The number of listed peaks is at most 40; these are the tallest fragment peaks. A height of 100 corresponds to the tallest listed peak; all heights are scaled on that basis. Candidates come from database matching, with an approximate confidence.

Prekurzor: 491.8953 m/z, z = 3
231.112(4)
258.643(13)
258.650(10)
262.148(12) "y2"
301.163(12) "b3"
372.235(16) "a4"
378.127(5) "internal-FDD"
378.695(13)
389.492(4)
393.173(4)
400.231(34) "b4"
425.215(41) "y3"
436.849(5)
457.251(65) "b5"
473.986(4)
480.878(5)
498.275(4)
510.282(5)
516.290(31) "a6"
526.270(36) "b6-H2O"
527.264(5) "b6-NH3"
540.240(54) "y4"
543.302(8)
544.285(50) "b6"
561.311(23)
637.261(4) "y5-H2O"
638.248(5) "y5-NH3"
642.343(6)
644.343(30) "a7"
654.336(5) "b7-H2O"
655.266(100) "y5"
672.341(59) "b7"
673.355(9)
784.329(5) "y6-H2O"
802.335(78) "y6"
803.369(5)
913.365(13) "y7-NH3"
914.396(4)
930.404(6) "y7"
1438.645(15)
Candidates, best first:
* RSGVGSQFDDYSR	99%
Modifications: none
Formula: C61H92N20O23
Monoisotopic mass: 1472.6644 Da
Precursor error: -0.2 ppm
Explained intensity: 83%
Bonds covered: 9 of 12
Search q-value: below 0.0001
Protein: Type I secretion outer membrane protein rsaFb (rsaFb, A0A0H3C7S5)
Protein positions: 292-304
Species: Caulobacter vibrioides
Observed mass: 1472.664 Da
Stretches of unproven order: R1-G3, S12-R13

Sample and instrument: The material is from Caulobacter vibrioides NA1000. Sample details: strain: NA1000; medium: PYE. Digestion protease: trypsin. The data come from timsTOF Pro.